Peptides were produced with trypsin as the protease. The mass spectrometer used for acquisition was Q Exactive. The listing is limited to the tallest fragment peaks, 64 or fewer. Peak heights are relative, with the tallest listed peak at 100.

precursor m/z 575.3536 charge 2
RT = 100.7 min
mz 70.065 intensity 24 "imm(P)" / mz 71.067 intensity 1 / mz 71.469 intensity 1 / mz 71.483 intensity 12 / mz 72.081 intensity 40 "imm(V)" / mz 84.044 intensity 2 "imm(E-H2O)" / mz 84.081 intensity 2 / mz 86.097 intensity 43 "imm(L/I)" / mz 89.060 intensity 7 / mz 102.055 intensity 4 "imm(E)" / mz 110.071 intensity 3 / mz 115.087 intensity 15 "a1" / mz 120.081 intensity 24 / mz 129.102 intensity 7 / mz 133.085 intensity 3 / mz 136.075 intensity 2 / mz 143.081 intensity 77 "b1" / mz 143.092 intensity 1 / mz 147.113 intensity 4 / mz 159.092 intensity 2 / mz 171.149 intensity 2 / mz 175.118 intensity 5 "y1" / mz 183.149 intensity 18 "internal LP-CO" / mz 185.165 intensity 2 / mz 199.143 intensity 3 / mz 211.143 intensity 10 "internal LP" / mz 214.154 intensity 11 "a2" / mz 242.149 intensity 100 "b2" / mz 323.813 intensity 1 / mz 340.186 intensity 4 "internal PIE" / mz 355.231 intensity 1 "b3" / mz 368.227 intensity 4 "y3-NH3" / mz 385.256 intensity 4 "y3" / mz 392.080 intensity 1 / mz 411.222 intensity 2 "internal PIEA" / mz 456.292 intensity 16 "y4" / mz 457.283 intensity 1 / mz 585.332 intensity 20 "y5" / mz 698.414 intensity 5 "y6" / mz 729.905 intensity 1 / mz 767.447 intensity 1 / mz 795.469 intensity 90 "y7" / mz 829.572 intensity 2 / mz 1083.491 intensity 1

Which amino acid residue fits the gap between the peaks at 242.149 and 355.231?
Between the peaks lies a gap of 113.082, matching leucine or isoleucine (L/I), for which the residue mass is 113.084.

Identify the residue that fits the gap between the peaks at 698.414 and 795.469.
Delta = 97.055; match: proline (P) (residue mass 97.053).

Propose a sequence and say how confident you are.
(carb)-VVLPIEAPIR (probable)

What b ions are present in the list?
b1, b2 and b3.

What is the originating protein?
Cytochrome c oxidase subunit 2 (MT-CO2, P00403), residues 142 to 151.

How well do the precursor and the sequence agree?
Since the calculated m/z is 575.3531, the error works out to +0.8 ppm.